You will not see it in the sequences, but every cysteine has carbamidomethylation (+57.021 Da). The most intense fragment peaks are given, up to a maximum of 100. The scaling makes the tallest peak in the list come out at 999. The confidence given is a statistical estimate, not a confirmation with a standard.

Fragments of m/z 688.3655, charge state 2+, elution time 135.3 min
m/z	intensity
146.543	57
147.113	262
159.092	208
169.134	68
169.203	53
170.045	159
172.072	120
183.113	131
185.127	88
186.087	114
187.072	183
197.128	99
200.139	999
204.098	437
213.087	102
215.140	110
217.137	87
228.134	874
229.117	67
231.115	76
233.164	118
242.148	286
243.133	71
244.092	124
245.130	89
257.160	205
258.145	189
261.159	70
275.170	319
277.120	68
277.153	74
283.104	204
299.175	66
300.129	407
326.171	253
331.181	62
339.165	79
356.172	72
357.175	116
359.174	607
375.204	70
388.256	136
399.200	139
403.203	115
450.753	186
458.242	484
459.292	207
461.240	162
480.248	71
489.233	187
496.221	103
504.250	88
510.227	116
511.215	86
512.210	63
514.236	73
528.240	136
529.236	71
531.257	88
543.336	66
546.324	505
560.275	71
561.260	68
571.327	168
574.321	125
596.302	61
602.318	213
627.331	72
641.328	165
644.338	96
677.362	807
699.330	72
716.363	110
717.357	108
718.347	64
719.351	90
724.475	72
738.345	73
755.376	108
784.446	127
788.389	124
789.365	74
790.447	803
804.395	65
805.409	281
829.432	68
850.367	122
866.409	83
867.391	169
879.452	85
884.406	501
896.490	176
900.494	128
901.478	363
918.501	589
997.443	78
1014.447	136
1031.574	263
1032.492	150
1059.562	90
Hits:
1. NIMVIPDLYLNA 0.99
Mods: none
Theoretical neutral mass: 1374.7217 Da
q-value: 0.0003
Source protein: Glutamate dehydrogenase 1, mitochondrial (Glud1, A0A8C2MML4)
Position in protein: 421-432
Order not fixed by the main ion series: N1-I2, P6-L8, N11-A12
Fragment assignments: 204.10: y2, 480.25: y4, 805.41: y7, 918.50: y8, 228.13: b2, 359.17: b3, 458.24: b4, 571.33: b5, 896.49: b8, 1059.56: b9, 186.09: y2-H2O, 187.07: y2-NH3, 788.39: y7-NH3, 200.14: a2, 331.18: a3, 543.34: a5, 326.17: internal-IPD, 489.23: internal-PDLY, 602.32: internal-PDLYL, 716.36: internal-PDLYLN

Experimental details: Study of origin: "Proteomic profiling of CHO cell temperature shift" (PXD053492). Sampled organism(s): Cricetulus griseus. Experimental condition: strain: CHO-K1 (monoclonal antibody producing); material: cells; medium: SFM-II; treatment: 37 °C (no shift). Enzyme used for proteolysis: trypsin. These are HCD spectra acquired on Orbitrap Eclipse.